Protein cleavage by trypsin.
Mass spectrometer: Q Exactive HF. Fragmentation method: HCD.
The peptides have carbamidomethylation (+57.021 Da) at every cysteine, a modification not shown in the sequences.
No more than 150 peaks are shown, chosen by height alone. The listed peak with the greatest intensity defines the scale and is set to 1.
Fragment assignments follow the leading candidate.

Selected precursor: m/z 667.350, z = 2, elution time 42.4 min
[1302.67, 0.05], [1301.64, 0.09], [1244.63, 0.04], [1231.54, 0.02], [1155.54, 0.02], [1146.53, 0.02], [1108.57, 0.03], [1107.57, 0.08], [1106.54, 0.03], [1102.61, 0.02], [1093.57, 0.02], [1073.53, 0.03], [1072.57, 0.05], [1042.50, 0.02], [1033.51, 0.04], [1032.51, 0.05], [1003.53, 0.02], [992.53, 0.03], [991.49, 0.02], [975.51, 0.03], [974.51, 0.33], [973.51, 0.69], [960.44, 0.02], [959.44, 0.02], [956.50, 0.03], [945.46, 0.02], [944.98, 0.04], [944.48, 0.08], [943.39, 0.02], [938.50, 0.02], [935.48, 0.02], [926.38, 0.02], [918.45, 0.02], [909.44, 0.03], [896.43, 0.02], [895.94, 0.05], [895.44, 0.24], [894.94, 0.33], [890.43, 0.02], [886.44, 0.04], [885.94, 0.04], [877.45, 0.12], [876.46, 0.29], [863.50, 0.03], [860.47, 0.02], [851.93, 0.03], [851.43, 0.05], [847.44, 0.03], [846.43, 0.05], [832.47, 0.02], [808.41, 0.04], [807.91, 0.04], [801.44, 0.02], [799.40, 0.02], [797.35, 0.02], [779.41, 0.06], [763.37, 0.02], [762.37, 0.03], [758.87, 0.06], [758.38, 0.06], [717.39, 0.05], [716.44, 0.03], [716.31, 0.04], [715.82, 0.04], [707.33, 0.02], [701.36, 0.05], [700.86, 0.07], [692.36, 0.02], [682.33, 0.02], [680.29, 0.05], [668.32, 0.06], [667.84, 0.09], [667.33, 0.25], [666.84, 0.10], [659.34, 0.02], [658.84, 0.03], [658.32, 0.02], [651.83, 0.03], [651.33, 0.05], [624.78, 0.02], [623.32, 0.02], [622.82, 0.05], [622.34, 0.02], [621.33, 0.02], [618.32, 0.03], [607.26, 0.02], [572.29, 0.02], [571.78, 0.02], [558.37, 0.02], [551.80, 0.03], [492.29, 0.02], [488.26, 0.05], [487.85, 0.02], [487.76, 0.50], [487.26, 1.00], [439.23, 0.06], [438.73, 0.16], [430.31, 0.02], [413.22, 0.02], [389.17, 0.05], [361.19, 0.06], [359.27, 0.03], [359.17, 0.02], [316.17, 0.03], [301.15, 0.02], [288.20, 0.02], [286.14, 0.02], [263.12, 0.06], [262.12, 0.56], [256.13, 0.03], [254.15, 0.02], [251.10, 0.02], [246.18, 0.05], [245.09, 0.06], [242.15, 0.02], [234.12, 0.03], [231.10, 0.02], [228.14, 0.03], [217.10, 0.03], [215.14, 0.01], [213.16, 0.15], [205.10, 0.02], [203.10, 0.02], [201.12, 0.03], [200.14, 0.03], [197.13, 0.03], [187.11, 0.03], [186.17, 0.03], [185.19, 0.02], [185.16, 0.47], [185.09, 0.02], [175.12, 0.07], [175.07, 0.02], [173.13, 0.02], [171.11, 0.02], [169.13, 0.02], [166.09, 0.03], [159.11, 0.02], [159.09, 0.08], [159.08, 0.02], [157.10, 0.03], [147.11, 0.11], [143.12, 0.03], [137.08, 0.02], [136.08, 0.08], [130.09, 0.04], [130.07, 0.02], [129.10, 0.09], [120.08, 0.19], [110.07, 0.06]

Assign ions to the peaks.
175.12 = y1 | 492.29 = y4 | 779.41 = y7 | 876.46 = y8 | 438.73 = y8(2+) | 973.51 = y9 | 487.26 = y9(2+) | 262.12 = b2 | 361.19 = b3 | 762.37 = y7-17 | 245.09 = b2-17 | 234.12 = a2 | 658.84 = parent-17(2+) | 143.12 = internal VA-28 | 157.10 = internal PS-28 | 159.08 = internal SA | 169.13 = internal VP-28 | 171.11 = internal VA | 185.09 = internal PS | 197.13 = internal VP | 256.13 = internal PSA | 120.08 = Imm-F | 263.12 = b2 isotope | 439.23 = y8(2+) isotope | 487.76 = y9(2+) isotope | 488.26 = y9(2+) 2nd isotope | 659.34 = parent-17(2+) isotope | 763.37 = y7-17 isotope | 877.45 = y8 isotope | 974.51 = y9 isotope | 975.51 = y9 2nd isotope

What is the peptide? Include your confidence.
FNVPPSAEFVAR
ID confidence: 0.99
Also possible: n/a
Probably mixed in: IVSSVDVGHDEFSAQALVK [z=3] - 147.11 = y1 | 213.16 = b2 | 246.18 = y2 | 359.27 = y3 | 430.31 = y4 | 863.50 = y8 | 1107.57 = y10 | 1244.63 = y11 | 1301.64 = y12